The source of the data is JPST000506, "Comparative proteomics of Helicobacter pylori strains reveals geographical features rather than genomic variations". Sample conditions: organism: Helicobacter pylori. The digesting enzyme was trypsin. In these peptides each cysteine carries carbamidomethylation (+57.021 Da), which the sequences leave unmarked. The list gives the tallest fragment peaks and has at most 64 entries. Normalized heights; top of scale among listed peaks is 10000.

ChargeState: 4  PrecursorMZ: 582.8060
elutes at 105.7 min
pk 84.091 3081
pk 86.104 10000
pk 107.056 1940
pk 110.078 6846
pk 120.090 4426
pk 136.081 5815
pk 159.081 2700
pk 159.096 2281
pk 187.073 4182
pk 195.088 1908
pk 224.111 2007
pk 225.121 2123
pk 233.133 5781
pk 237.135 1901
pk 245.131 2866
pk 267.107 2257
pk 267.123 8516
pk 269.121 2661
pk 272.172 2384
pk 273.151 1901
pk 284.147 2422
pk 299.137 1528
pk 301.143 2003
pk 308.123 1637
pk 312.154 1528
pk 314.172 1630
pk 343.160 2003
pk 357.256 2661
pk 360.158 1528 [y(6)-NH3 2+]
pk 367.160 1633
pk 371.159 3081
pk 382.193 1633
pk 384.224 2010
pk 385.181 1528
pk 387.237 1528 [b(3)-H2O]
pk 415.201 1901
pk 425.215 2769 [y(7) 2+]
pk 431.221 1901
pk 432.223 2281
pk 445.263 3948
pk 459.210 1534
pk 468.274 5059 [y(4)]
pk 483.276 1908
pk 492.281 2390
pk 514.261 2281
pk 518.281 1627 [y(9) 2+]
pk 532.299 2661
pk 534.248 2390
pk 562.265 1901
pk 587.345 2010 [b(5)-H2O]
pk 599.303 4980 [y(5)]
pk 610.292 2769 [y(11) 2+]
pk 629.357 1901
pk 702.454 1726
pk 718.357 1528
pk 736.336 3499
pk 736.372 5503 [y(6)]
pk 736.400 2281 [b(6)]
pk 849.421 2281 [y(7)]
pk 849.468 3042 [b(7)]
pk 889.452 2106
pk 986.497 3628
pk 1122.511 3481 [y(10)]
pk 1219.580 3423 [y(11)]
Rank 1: KYILSMLPYPSGEIHMGHVR
Probability: 90%
Modifications: none | Calculated monoisotopic mass: 2327.1919 Da | Share of listed intensity explained: 23% | Bond coverage: 9 of 19 | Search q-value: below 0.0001 | Protein: Leucine--tRNA ligase (leuS, P56457) | Location: 31-50 | Taxon: Helicobacter pylori | Order taken from the database: K1-M6, P8-Y9, G12-E13, G17-R20